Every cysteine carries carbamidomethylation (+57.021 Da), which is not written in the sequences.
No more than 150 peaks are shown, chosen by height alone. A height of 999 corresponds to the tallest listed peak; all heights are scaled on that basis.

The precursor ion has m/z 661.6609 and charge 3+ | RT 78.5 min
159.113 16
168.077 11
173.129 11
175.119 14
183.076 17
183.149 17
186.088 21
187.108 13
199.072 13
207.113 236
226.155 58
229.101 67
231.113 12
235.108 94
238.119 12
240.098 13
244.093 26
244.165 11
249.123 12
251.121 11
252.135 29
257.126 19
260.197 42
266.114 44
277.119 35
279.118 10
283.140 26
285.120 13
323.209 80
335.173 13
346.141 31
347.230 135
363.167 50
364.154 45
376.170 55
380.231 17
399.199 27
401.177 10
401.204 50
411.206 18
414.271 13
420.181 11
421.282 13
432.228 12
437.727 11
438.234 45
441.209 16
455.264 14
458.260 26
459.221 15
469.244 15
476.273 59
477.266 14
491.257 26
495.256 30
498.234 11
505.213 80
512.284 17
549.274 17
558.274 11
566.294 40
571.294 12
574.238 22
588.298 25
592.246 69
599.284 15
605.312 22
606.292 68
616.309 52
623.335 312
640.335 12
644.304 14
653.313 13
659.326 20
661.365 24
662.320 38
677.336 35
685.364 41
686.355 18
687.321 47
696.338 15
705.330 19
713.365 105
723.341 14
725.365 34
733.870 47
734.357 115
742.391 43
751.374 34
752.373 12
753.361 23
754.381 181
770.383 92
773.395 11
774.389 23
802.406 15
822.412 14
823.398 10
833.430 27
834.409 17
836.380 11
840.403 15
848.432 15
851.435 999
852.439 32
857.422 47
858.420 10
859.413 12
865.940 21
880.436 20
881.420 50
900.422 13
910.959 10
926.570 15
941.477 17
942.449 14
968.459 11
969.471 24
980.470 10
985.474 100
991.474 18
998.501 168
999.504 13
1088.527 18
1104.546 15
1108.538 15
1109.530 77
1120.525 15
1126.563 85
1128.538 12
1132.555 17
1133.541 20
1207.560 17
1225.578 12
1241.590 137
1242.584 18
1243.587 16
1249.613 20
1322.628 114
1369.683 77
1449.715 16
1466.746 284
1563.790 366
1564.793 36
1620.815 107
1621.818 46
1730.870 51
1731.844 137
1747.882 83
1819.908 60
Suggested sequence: YAQGPPKDQFPMFESLK (confidence 99%)
Modified residues: none | Monoisotopic mass: 1981.9608 Da | Mass error: +0.0 ppm | Share of listed intensity explained: 73%
Assignments: 186.088 int. QG, 207.113 a2, 226.155 int. PK, 229.101 int. PM, 235.108 b2, 244.093 int. DQ, 249.123 int. FE-CO, 251.121 int. MF-CO, 252.135 int. GPP, 257.126 int. AQG, 260.197 y2, 277.119 int. FE, 279.118 int. MF, 283.140 int. QGP, 323.209 int. PPK, 335.173 a3, 346.141 b3-NH3, 347.230 y3, 363.167 b3, 376.170 int. FPM, 380.231 int. GPPK, 438.234 int. PPKD, 458.260 y4-H2O, 469.244 int. PKDQ, 476.273 y4, 505.213 int. PMFE, 566.294 int. PPKDQ, 592.246 int. PMFES, 606.292 b11-H2O++, 616.309 int. PKDQF, 623.335 y5, 705.330 int. PMFESL, 713.365 int. PPKDQF, 725.365 b7-NH3, 733.870 y12++, 742.391 b7, 754.381 y6, 773.395 y13-H2O++, 833.430 y7-H2O, 834.409 y7-NH3, 851.435 y7, 852.439 y7 isotope, 857.422 b8, 858.420 b8 isotope, 865.940 y15-H2O++, 985.474 b9, 998.501 y8, 999.504 y8 isotope, 1109.530 y9-NH3, 1126.563 y9, 1241.590 y10, 1242.584 y10 isotope, 1243.587 y10 2nd isotope, 1369.683 y11, 1449.715 y12-NH3, 1466.746 y12, 1563.790 y13, 1564.793 y13 isotope, 1620.815 y14, 1621.818 y14 isotope, 1730.870 y15-H2O, 1731.844 y15-NH3, 1819.908 y16

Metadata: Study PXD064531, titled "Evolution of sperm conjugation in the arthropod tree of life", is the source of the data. Recorded for this sample: organism: Cuerna striata; material: spermatostyles (pooled from several males); extract: SDS-PAGE gel slice, in-gel tryptic digest; fraction: gel slice 3. Digestion protease: trypsin. The measurements were made on Orbitrap Fusion Lumos.